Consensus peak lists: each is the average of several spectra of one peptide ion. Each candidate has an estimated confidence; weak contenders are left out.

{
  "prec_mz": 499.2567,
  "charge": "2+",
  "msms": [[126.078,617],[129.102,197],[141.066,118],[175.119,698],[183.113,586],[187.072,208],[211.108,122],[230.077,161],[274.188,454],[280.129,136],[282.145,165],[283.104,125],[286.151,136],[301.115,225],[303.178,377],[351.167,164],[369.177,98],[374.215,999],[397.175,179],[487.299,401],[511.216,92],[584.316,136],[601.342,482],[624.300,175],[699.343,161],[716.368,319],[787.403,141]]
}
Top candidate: Q[Gln->pyro-Glu]VADNLAQR (confidence 0.99)
Modifications: cyclisation to pyroglutamate on Q1 | Elemental formula: C41H68N14O15 | Calculated mass: 996.4989 Da | Bond coverage: 7 of 8 | Source protein: 3-deoxy-manno-octulosonate cytidylyltransferase (kdsB, P04951) | Stretches of unproven order: Q1-V2
Identified fragments: {"y1": 175.119, "a2": 183.113, "int. AD": 187.072, "b2": 211.108, "int. DN": 230.077, "b3": 282.145, "y2-NH3": 286.151, "int. ADN": 301.115, "y2": 303.178, "a4": 369.177, "y3": 374.215, "b4": 397.175, "y4": 487.299, "b5": 511.216, "y5-NH3": 584.316, "y5": 601.342, "b6": 624.300, "y6-NH3": 699.343, "y6": 716.368, "y7": 787.403}

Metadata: Material from Escherichia coli was analysed. Precursor fragmentation: HCD.